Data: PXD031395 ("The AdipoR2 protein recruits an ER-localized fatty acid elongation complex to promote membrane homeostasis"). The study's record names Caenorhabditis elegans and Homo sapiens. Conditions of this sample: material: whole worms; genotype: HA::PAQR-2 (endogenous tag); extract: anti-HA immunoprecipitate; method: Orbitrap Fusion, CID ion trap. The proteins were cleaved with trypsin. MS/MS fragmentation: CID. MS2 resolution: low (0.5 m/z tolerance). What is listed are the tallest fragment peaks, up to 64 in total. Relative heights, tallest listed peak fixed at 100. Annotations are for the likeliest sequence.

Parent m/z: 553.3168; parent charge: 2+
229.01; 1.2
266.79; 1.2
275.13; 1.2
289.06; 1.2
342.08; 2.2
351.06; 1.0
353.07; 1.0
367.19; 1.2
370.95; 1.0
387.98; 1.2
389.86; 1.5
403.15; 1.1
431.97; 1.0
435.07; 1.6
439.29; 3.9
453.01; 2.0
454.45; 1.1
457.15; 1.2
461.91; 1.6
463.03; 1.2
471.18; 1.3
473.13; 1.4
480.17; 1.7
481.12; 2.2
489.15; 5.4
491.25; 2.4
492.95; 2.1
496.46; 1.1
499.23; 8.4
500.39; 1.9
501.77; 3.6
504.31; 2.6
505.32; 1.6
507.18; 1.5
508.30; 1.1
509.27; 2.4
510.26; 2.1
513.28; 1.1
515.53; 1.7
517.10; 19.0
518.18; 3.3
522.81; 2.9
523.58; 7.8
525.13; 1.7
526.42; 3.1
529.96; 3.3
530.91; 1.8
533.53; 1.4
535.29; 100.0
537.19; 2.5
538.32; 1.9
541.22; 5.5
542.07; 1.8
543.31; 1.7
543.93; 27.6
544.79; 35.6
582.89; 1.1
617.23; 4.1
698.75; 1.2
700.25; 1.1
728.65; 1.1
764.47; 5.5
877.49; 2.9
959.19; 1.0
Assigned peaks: [(764.47, "y6"), (877.49, "y7 +I"), (439.29, "y7^2"), (342.08, "b3 +LDI"), (543.93, "prec-18^2")]
Putative peptide: LDIFQTIQK
Confidence: 99%
Mods: none; Error: +1.0 ppm; Bond coverage: 2 of 8; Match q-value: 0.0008; Protein's organism: Caenorhabditis elegans; Neutral mass: 1104.619 Da; Order not fixed by the main ion series: L1-D2, F4-K9